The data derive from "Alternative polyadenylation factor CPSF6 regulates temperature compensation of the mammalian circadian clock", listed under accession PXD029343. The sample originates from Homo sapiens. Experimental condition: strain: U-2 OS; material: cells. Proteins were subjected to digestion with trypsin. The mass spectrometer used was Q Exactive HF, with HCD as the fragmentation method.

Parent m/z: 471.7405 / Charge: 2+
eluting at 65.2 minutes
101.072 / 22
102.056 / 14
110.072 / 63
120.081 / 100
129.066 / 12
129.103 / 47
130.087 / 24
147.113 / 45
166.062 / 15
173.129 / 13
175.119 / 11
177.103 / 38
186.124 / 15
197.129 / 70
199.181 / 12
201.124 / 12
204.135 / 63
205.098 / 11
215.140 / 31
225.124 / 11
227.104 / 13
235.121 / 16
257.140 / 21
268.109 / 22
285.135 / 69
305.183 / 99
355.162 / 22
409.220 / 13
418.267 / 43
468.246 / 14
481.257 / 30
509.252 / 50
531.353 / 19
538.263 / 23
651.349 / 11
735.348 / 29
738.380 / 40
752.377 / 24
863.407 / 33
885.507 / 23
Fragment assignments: 175.119 [y(1) +R], 409.220 [y(3) +SF], 538.263 [y(4) +E], 651.349 [y(5) +L], 738.380 [y(6) +S], 205.098 [b(2) +GF], 177.103 [a(2)], 102.056 [immonium E], 120.081 [immonium F]
Leading candidate: GFSLESFR, probability 99%
Mods: none | Monoisotopic mass: 941.4607 Da | Share of listed intensity explained: 21% | Backbone bonds with an ion: 5 of 7 | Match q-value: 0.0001 | Observed mass: 941.466 Da